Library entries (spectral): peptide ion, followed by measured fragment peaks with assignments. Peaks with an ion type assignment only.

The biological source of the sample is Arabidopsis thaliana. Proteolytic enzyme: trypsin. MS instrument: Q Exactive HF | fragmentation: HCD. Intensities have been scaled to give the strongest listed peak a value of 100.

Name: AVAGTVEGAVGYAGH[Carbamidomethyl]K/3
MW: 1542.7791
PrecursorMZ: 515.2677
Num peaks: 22
110.072 6 Imm-H
129.102 16 y(1)-H2O
130.086 8 y(1)-NH3
136.076 17 Imm-Y
143.118 100 a(2)
147.113 10 y(1)
171.113 30 b(2)
187.072 6 int EG
212.104 11 int AGT-H2O
228.134 5 int VAG
230.114 12 int AGT
252.109 5 int GH[Carbamidomethyl]
258.109 8 int EGA
341.193 6 y(2)
398.216 7 y(3)
469.254 9 y(4)
689.338 26 y(6)
788.403 10 y(7)
859.436 10 y(8)
916.466 8 y(9)
1027.495 5 y(10)-H2O
1045.512 9 y(10)
Probability correct: 90%

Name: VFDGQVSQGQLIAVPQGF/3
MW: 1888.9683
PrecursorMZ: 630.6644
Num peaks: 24
166.087 76 y(1)
186.087 33 int GQ
198.124 20 int PQ-CO
216.099 11 int SQ
219.149 34 a(2)
223.108 39 y(2)
226.119 100 int PQ
247.144 8 b(2)
273.121 5 int SQG
283.140 36 int PQG
285.156 6 int GQV
298.212 7 int LIA
301.115 20 int DGQ
333.156 14 y(3)-H2O
400.182 16 int DGQV
401.179 5 b(4)-H2O
419.192 5 b(4)
431.192 40 y(4)-NH3
448.222 60 y(4)
547.247 22 b(5)
646.317 24 b(6)
1046.495 14 b(10)
1142.545 5 b(11)-NH3
1159.572 7 b(11)
Probability correct: 99%